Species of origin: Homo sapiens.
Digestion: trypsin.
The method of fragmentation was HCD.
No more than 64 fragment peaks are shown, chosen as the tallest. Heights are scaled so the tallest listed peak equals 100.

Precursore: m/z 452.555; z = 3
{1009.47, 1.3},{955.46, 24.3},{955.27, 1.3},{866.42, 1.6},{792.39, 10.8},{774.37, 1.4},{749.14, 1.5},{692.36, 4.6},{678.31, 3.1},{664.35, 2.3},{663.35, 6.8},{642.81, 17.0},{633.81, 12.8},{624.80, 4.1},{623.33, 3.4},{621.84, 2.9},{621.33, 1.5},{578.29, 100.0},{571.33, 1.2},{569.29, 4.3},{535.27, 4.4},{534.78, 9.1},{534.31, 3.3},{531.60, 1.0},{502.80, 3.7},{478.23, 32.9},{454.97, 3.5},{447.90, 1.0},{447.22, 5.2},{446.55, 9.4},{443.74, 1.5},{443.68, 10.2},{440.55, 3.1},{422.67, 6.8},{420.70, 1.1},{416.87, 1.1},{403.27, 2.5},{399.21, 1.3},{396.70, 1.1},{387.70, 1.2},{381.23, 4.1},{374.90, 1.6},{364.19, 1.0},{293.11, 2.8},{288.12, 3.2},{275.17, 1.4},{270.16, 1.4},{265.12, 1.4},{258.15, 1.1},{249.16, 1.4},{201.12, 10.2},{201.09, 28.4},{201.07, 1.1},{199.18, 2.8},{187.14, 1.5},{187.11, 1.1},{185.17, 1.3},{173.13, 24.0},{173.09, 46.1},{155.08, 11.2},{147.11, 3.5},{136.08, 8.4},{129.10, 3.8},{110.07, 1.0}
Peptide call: AESIYEEMKQK
Assignment confidence: secure, 99%
PTMs: none
Formula: C58H94N14O21S
Share of listed intensity explained: 79%
From protein: Trafficking protein particle complex subunit 8 (TRAPPC8, Q9Y2L5)
Measured neutral mass: 1354.643 Da
Assignments: 129.10 = y1-H2O | 136.08 = immonium Y | 147.11 = y1 | 173.09 = a2 | 173.13 = int SI-CO | 201.09 = b2 | 201.12 = int SI | 258.15 = y2-NH3 | 265.12 = int YE-CO | 275.17 = y2 | 288.12 = b3 | 293.11 = int YE | 364.19 = int SIY | 387.70 = y6-H2O^2 | 396.70 = y6^2 | 403.27 = y3 | 446.55 = precursor-H2O^3 | 478.23 = y7^2 | 534.31 = y4 | 534.78 = y8^2 | 569.29 = y9-H2O^2 | 578.29 = y9^2 | 633.81 = y10-H2O^2 | 642.81 = y10^2 | 663.35 = y5 | 774.37 = y6-H2O | 792.39 = y6 | 955.46 = y7